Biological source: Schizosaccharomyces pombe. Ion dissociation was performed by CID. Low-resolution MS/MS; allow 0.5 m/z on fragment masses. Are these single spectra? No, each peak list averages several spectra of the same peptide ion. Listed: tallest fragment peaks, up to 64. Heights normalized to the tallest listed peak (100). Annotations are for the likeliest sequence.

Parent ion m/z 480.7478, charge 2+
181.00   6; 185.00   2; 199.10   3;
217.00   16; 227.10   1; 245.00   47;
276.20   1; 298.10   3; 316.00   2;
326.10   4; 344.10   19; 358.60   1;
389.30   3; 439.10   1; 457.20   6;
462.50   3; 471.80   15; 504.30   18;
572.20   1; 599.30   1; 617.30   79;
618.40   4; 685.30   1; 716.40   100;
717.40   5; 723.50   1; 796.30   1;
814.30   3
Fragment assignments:
* 217.00 = a(2)+
* 245.00 = b(2)+
* 276.20 = y(2)+
* 316.00 = a(3)+
* 326.10 = b(3)-H2O+
* 344.10 = b(3)+
* 389.30 = y(3)+
* 457.20 = b(4)+
* 471.80 = precursor-H2O++
* 504.30 = y(4)+
* 572.20 = b(5)+
* 599.30 = y(5)-H2O+
* 617.30 = y(5)+
* 618.40 = y(5)+ iso1
* 685.30 = b(6)+
* 716.40 = y(6)+
* 717.40 = y(6)+ iso1
* 796.30 = b(7)-H2O+
* 814.30 = b(7)+
First choice: DEVLDLEK
How sure: 99%
Elemental formula: C41H69N9O17
Matched intensity: 94%
Backbone bonds with an ion: 6 of 7
Source protein: Probable 5-methyltetrahydropteroyltriglutamate--homocysteine methyltransferase (met26, Q9UT19)
Residues whose order the peaks leave open: D1-E2